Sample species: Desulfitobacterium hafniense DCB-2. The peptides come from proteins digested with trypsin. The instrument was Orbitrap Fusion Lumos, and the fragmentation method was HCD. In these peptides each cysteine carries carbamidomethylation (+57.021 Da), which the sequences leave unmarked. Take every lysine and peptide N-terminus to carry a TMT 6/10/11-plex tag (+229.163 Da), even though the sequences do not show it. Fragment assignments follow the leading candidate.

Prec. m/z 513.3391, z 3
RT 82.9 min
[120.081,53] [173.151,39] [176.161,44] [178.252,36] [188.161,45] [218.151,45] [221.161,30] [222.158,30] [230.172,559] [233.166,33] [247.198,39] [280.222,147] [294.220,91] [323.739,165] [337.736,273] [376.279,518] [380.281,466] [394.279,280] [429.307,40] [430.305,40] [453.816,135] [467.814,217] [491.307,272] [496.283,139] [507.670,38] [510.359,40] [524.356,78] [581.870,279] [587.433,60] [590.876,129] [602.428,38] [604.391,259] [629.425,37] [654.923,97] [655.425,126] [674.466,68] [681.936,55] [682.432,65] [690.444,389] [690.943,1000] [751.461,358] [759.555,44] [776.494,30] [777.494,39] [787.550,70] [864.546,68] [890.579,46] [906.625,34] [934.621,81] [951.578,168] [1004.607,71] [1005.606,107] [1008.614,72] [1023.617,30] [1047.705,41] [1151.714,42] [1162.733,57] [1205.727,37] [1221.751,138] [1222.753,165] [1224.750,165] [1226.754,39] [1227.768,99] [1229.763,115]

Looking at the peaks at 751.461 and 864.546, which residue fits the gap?
The two peaks differ by 113.085; this matches leucine or isoleucine (L/I), residue mass 113.084.

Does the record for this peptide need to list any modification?
No.

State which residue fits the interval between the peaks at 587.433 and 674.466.
Peak-to-peak difference 87.033; matches serine (S), residue mass 87.032.

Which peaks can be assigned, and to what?
* 376.279 = y1 +K
* 491.307 = y2 +D
* 604.391 = y3 +L
* 751.461 = y4 +F
* 864.546 = y5 +I
* 951.578 = y6 +S
* 587.433 = b1 +K
* 294.220 = b1^2
* 674.466 = b2 +S
* 337.736 = b2^2
* 787.550 = b3 +I
* 394.279 = b3^2
* 934.621 = b4 +F
* 467.814 = b4^2
* 1047.705 = b5 +L
* 524.356 = b5^2
* 1162.733 = b6 +D
* 581.870 = b6^2
* 759.555 = a3
* 906.625 = a4
* 120.081 = imm F
* 230.172 = intact tag

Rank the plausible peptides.
- KSIFLDK, 0.99

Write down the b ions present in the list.
b1, b2, b3, b4, b5 and b6.

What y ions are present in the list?
y1, y2, y3, y4, y5 and y6.

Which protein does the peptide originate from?
Electron transfer flavoprotein alpha/beta-subunit (Dhaf_2775, B8FX80), residues 296 to 302.